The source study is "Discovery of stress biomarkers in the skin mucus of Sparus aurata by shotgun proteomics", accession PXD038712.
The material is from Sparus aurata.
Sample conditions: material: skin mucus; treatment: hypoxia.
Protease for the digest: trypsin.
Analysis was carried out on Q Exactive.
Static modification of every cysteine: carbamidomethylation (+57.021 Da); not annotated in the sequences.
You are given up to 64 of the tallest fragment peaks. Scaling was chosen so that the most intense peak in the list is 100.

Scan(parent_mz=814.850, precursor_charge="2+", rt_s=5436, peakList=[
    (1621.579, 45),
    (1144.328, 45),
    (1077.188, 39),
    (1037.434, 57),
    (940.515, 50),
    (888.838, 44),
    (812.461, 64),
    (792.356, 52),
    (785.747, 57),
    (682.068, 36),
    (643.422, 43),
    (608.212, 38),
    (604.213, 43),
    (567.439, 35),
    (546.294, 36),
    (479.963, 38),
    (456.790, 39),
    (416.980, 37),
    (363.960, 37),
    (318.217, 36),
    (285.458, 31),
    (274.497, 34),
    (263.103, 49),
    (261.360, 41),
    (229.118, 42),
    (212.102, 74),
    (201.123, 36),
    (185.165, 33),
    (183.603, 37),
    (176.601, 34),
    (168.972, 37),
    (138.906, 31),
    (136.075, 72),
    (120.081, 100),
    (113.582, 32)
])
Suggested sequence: LDFDTMNLEENCK [0.90]
Mods: only the fixed ones | Molecular formula: C67H105N17O26S2 | Calculated mass: 1627.6858 Da | Cleavages seen: 3 of 12 | Protein match: Suppressor of tumorigenicity 14 protein homolog (st14a, A0A671XMG9) | Protein's organism: Sparus aurata | Order not shown by the fragments: L1-D2, F3-T5, M6-N7, L8-K13
Interpreted peaks: 792.356 = y6; 1037.434 = y8 +MN; 229.118 = b2 +LD; 201.123 = a2; 120.081 = imm. F